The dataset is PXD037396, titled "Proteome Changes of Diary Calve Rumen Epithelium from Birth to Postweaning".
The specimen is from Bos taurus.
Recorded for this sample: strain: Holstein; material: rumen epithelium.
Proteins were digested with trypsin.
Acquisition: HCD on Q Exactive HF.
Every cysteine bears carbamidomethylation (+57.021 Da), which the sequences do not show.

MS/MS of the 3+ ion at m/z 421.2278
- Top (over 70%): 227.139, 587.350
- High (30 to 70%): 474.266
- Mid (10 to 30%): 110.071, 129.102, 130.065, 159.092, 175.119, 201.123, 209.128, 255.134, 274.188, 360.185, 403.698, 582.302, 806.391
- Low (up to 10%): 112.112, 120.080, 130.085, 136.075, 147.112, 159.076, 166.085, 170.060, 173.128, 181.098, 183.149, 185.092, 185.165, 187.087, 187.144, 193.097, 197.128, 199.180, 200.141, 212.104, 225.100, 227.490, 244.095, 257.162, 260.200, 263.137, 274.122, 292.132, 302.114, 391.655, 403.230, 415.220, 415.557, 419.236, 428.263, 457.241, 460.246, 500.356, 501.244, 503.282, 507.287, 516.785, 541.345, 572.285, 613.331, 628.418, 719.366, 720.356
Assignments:
immonium H	110.071
immonium F	120.080
immonium Y	136.075
y1	166.085
b2-H2O	212.104
y2	263.137
y5^2	360.185
y6^2	403.698
precursor-H2O^3	415.220
precursor-NH3^3	415.557
y3	419.236
y7^2	460.246
int. LSHY	501.244
y8^2	516.785
y4	582.302
y5	719.366
y6	806.391
ID: QTLLSHYRPF
Confidence: 99%
Competing matches: n/a
Molecular formula: C59H88N16O15 | Error: +0.1 ppm | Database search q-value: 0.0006 | Measured neutral mass: 1260.662 Da | Order taken from the database: Q1-T2